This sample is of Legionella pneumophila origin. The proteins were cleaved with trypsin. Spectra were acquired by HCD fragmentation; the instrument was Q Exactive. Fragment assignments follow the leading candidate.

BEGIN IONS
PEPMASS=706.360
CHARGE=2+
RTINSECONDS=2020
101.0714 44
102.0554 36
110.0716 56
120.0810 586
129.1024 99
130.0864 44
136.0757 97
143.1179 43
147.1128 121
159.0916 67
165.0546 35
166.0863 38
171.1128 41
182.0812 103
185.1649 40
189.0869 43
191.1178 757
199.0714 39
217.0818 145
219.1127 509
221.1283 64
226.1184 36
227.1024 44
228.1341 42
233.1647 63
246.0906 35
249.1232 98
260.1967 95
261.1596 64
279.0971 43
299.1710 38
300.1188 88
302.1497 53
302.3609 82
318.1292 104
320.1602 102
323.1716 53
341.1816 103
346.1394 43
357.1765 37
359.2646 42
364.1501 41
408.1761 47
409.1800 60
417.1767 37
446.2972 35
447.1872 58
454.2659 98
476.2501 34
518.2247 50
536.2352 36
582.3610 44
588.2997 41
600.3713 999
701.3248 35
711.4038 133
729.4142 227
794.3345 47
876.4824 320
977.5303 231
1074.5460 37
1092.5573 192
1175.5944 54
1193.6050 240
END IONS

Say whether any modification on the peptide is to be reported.
The answer is no.

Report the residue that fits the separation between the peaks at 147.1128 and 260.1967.
The match is leucine or isoleucine (L/I): gap 113.0839, residue mass 113.0841.

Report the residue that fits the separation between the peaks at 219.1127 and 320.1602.
The interval measures 101.0475 and matches threonine (T), residue mass 101.0477.

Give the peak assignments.
* 147.1128 = y_1+ +K
* 260.1967 = y_2+ +I
* 359.2646 = y_3+ +V
* 446.2972 = y_4+ +S
* 600.3713 = y_6+ +PG
* 729.4142 = y_7+ +E
* 876.4824 = y_8+ +F
* 977.5303 = y_9+ +T
* 1092.5573 = y_10+ +D
* 1193.6050 = y_11+ +T
* 219.1127 = b_2+ +AF
* 320.1602 = b_3+ +T
* 536.2352 = b_5+ +DT
* 129.1024 = y_1-H2O+
* 130.0864 = y_1-NH3+
* 582.3610 = y_6-H2O+
* 711.4038 = y_7-H2O+
* 1074.5460 = y_10-H2O+
* 1175.5944 = y_11-H2O+
* 588.2997 = y_11-H2O++
* 302.1497 = b_3-H2O+
* 417.1767 = b_4-H2O+
* 518.2247 = b_5-H2O+
* 794.3345 = b_7-H2O+
* 191.1178 = a_2+
* 189.0869 = int TD-CO
* 199.0714 = int TD-H2O
* 217.0818 = int TD
* 221.1283 = int FT-CO
* 227.1024 = int EP
* 249.1232 = int FT
* 300.1188 = int TDT-H2O
* 318.1292 = int TDT
* 341.1816 = int PGSV
* 346.1394 = int FTD-H2O
* 364.1501 = int FTD
* 454.2659 = int PGSVI
* 102.0554 = imm(E)
* 120.0810 = imm(F)

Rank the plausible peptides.
AFTDTFEPGSVIK [99%]

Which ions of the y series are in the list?
y1, y2, y3, y4, y6, y7, y8, y9, y10 and y11.

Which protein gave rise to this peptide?
Peptidoglycan D,D-transpeptidase FtsI (ftsI_1, A0A129GGN6), residues 280 to 292.

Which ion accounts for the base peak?
What appears at m/z 600.3713 is y_6+, namely the last 6 residues (PGSVIK), charge 1+.

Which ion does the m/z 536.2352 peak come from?
That's b_5+ at m/z 536.2352, in other words the first 5 residues (AFTDT), charge 1+.